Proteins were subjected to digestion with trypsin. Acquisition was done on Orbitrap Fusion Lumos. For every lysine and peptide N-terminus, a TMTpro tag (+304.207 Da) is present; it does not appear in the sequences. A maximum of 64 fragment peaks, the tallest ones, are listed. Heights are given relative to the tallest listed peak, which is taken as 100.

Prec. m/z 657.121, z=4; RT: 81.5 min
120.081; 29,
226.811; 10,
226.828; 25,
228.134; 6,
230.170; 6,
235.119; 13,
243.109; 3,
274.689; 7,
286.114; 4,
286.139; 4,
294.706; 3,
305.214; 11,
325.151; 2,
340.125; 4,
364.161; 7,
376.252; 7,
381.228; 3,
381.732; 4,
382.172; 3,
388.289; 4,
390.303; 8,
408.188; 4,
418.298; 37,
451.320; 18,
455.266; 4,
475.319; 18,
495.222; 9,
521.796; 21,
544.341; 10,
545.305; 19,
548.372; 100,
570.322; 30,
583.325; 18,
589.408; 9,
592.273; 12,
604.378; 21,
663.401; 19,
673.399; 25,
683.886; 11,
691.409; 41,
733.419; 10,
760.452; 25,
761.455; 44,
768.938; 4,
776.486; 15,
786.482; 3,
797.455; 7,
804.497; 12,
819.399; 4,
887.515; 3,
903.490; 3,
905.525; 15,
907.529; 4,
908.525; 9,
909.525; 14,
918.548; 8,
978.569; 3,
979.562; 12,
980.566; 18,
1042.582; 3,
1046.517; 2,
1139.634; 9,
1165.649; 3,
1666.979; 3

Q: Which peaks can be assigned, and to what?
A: internal-LN (228.134); internal-PH (235.119); internal-NGA (243.109); y2^2 (274.689); internal-NNG (286.114); intact tag (305.214); internal-PHE (364.161); a1 (390.303); b1 (418.298); y1 (451.320); internal-HEID (495.222); y6^2 (521.796); y2 (548.372); y7^2 (570.322); internal-PHEID (592.273); b2 (604.378); y3 (663.401); b3-H2O (673.399); y9^2 (683.886); b3 (691.409); y10^2 (733.419); y11^2 (768.938); y4 (776.486); b4-H2O (786.482); y12^2 (797.455); b4 (804.497); y5-H2O (887.515); y5 (905.525); y6 (1042.582); y7 (1139.634)

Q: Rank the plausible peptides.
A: IWSLNNGAVLNPHEIDPK
ID confidence: 99%

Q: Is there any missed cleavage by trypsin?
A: No missed cleavages.

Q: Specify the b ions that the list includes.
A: b1, b2, b3 and b4.